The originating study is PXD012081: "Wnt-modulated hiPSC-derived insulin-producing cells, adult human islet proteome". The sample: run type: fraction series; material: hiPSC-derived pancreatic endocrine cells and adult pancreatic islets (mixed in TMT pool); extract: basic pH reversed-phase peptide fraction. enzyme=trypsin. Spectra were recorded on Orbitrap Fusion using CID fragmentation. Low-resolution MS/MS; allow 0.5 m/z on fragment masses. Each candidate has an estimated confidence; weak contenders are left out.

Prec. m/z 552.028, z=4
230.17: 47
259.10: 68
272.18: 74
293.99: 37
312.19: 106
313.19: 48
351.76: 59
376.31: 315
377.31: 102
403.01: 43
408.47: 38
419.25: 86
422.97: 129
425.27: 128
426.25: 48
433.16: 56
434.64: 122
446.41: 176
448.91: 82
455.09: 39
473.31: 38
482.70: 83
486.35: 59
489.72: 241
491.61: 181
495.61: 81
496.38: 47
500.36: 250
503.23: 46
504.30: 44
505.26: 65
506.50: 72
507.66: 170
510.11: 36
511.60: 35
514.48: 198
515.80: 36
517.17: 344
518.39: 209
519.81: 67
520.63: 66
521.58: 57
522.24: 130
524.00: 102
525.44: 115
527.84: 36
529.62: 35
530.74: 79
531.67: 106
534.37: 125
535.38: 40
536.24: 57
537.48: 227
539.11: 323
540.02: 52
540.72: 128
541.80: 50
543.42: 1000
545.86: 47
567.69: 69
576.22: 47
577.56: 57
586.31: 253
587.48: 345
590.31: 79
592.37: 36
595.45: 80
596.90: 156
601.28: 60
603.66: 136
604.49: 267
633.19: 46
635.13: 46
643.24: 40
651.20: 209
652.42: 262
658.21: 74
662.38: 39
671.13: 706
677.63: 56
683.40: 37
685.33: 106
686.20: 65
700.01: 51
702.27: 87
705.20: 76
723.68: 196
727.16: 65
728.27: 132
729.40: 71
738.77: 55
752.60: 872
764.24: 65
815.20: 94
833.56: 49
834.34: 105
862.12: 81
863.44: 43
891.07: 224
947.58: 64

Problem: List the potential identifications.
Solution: (tmt)-TDVSTEHPPFYYNIHR [0.99]

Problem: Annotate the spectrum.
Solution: 312.19 y2 | 425.27 y3 | 539.11 y4 | 702.27 y5 | 603.66 y9²⁺ | 448.91 y10³⁺ | 525.44 y12³⁺ | 587.48 y14³⁺ | 446.41 b2 | 500.36 b7²⁺ | 671.13 b10²⁺ | 752.60 b11²⁺ | 891.07 b13²⁺ | 522.24 y4-NH3 | 685.33 y5-NH3 | 517.17 a3 | 834.34 b12²⁺ or a6 | 426.25 y3 M+1 | 540.02 y4 M+1